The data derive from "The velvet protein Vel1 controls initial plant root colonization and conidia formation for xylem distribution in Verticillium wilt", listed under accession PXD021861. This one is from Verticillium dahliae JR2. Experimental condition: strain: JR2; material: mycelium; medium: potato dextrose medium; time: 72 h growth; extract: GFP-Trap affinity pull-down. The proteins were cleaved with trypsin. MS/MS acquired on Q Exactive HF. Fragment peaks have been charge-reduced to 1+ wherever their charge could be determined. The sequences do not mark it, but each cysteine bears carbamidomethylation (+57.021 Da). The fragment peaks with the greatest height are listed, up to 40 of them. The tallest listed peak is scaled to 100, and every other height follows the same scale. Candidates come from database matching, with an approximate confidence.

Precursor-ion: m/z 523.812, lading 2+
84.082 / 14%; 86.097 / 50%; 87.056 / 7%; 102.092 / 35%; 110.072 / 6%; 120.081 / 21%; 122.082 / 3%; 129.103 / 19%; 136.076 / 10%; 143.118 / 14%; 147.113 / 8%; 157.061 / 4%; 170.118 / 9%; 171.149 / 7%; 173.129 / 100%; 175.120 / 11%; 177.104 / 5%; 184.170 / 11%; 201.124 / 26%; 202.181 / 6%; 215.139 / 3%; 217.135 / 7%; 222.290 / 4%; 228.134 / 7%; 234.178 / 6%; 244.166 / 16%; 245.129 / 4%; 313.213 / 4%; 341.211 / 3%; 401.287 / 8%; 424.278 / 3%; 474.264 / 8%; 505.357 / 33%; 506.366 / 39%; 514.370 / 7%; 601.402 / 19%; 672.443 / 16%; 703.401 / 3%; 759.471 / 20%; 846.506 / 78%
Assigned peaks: 86.097 [L/I immonium] | 173.129 [a2] | 175.120 [y1] | 201.124 [b2] | 401.287 [y3] | 514.370 [y4] | 601.402 [y5] | 672.443 [y6] | 759.471 [y7] | 846.506 [y8]
Top candidate: SLSSASIILR (prob. 0.99)
Modified residues: none | Calculated monoisotopic mass: 1045.6132 Da | Matched intensity: 51% | Bond coverage: 7 of 9 | Protein match: T-complex protein 1 subunit alpha (BJF96_g3606, A0A2J8D5K4) | Organism: Verticillium dahliae | Neutral mass: 1045.609 Da | Order not shown by the fragments: S1-L2